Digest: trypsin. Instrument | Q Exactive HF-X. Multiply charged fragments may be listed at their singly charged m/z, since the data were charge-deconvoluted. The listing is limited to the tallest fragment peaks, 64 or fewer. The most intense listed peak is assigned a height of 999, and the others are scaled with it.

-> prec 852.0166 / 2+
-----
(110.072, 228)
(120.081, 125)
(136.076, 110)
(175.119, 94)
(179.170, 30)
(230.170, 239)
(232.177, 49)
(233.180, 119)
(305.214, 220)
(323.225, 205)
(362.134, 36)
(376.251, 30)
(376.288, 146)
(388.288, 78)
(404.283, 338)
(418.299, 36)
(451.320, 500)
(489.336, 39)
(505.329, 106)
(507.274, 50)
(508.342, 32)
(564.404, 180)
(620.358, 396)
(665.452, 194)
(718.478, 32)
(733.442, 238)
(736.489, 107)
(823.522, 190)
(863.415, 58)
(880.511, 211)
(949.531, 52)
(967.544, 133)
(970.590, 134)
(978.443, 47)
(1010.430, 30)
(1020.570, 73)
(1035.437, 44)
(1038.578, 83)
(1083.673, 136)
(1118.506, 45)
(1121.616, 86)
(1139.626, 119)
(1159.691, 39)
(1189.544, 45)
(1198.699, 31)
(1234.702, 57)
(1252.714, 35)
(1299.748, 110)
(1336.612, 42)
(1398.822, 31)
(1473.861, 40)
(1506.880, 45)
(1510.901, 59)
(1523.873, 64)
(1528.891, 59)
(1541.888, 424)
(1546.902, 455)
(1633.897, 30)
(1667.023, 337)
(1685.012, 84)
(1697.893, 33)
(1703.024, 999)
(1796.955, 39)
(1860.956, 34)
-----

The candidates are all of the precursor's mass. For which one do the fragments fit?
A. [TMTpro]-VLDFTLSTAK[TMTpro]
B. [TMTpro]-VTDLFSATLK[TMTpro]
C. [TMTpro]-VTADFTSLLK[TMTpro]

The answer is [TMTpro]-VTDLFSATLK[TMTpro], option B. The b and y ion matches total 6 for A, 18 for B and 8 for C.

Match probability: 0.99
Fragment annotation: 120.08: imm F | 305.21: intact tag | 376.29: a1 | 404.28: b1 | 451.32: y1 | 505.33: b2 | 564.40: y2 | 620.36: b3 | 665.45: y3 | 718.48: y4-H2O | 733.44: b4 | 736.49: y4 | 823.52: y5 | 880.51: b5 | 949.53: b6-H2O | 967.54: b6 | 970.59: y6 | 1020.57: b7-H2O | 1038.58: b7 | 1083.67: y7 | 1121.62: b8-H2O | 1139.63: b8 | 1198.70: y8 | 1234.70: b9-H2O | 1252.71: b9 | 1299.75: y9 | 1703.02: prec